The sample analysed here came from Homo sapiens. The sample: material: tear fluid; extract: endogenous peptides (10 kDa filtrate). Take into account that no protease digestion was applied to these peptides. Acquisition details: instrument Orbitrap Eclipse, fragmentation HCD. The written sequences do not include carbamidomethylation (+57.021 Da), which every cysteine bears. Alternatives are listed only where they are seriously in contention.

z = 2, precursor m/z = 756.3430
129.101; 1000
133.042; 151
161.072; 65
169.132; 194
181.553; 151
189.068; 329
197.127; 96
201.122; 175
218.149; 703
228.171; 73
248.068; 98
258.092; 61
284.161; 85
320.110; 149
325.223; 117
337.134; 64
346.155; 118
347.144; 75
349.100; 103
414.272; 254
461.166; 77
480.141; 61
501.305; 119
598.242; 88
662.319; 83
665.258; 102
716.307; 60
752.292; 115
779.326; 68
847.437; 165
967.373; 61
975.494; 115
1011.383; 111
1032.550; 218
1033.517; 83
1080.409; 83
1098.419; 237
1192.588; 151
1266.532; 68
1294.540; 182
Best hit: MGMCGKSCVSPVKA
How sure: 99%
Modified residues: only the fixed ones
Bonds covered: 9 of 13
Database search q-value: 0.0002
Precursor neutral mass: 1510.671 Da
Labelled peaks: Imm-C(cam) = 133.042; a2 = 161.072; internal-PV-CO = 169.132; b2 = 189.068; internal-PV = 197.127; y2-NH3 = 201.122; y2 = 218.149; internal-VK = 228.171; internal-SC = 248.068; internal-VSP = 284.161; b3 = 320.110; internal-PVK = 325.223; internal-CGK = 346.155; internal-GMC = 349.100; y4 = 414.272; b4 = 480.141; y5 = 501.305; b11++ = 598.242; y12++ = 662.319; b6 = 665.258; b7 = 752.292; y8 = 847.437; b9 = 1011.383; y10 = 1032.550; b10-H2O = 1080.409; b10 = 1098.419; y11 = 1192.588; b12 = 1294.540